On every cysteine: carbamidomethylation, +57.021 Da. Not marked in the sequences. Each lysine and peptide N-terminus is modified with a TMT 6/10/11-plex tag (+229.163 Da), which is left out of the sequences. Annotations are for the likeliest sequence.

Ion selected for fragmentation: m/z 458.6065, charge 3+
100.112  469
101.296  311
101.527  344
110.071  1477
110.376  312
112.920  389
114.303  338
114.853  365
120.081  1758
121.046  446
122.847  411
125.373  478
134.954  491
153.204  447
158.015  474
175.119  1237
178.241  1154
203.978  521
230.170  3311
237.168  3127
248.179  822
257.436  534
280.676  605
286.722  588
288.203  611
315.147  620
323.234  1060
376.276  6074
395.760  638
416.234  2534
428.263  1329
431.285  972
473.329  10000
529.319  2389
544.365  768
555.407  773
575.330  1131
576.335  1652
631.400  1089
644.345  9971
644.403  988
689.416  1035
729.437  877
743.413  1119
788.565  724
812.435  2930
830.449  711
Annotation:
230.170  tag ion
237.168  y2++
376.276  y1+
416.234  b2+
473.329  y2+
529.319  b3+
544.365  y3+
631.400  y4+
644.345  b4+
743.413  b5+
812.435  b6-H2O+
830.449  b6+
Proposed sequence: ADIDVSAPK (confident)
Molecular formula: C55[13C]8H106N12[15N]2O19; Theoretical neutral mass: 1372.7968 Da; Explained intensity: 63%; Bonds covered: 7 of 8; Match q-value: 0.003; From protein: AHNAK nucleoprotein (AHNAK, A0ABI8ARF9); Protein's organism: Felis catus

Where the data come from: Sample origin: Felis catus. Cleavage enzyme: trypsin. MS used: Orbitrap Fusion Lumos.